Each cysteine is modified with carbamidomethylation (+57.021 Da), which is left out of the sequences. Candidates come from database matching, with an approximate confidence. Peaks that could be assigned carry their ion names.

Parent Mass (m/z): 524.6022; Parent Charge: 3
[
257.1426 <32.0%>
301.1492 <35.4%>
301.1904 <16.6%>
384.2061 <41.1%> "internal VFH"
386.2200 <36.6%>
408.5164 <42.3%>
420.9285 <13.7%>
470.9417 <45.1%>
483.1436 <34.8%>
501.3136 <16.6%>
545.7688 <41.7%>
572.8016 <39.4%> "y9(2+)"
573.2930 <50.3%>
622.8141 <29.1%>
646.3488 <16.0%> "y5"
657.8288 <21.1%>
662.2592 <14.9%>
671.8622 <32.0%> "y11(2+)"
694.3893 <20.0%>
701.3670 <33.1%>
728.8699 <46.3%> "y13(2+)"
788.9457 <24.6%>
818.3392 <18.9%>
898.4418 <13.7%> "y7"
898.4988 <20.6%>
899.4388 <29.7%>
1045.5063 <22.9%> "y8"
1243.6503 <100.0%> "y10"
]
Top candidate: DGGVVVFHDDDLKR, probability 0.99
Chemical formula: C68H106N20O23 | Theoretical neutral mass: 1570.7740 Da | Mass error: +6.9 ppm | Bonds covered: 7 of 13 | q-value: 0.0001 | Protein match: Glycerophosphoryl diester phosphodiesterase family protein (BruAb1_1172, Q57CX3) | Species: Brucella abortus | Measured neutral mass: 1570.785 Da

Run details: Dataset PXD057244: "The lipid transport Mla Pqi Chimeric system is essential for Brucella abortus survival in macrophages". Organism of origin: Brucella abortus. Sample details: material: cell lysate; extract: Strep-tag affinity pull-down of MpcA (MagStrep XT beads). The peptides result from digestion with trypsin. Spectrometer: timsTOF Pro.